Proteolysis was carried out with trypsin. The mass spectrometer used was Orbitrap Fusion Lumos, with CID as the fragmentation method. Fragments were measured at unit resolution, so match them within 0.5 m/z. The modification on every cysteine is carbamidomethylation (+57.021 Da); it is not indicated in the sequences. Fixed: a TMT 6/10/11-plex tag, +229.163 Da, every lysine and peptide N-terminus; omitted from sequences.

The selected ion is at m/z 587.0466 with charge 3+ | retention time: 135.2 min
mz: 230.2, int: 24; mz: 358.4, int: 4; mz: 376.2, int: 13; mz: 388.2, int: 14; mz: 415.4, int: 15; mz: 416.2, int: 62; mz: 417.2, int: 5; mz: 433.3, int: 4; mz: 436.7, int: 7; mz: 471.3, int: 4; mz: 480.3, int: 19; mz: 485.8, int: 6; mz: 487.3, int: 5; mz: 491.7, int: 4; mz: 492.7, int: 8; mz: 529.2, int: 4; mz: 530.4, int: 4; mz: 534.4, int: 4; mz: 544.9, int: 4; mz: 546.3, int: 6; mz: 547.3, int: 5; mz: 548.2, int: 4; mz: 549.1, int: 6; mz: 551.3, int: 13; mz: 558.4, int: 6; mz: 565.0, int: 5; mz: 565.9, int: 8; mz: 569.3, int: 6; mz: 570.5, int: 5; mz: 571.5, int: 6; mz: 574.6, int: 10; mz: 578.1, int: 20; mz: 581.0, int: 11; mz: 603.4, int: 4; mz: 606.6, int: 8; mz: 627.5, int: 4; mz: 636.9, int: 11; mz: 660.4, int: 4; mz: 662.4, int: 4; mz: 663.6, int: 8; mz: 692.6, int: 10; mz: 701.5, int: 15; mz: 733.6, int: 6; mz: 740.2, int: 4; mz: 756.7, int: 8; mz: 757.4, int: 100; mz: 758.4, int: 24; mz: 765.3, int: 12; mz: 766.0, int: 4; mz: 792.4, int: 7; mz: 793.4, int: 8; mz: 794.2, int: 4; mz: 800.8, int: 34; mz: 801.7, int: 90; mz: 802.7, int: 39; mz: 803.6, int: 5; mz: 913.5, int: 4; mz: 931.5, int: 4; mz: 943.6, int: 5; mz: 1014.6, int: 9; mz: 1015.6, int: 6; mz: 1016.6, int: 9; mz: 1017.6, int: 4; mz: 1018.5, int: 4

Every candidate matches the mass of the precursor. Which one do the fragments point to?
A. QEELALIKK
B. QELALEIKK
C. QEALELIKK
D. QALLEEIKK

(C)
Compare the matched b and y ions: 10 for A, 9 for B, 12 for C and 6 for D.

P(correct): 0.99
What each peak is:
y1	376.2
y2	733.6
y4++	480.3
y5++	544.9
y7++	636.9
y8++	701.5
b2	487.3
b3	558.4
b6	913.5
a3	530.4
b8++ or y8-H2O++	692.6
precursor-H2O+++	581.0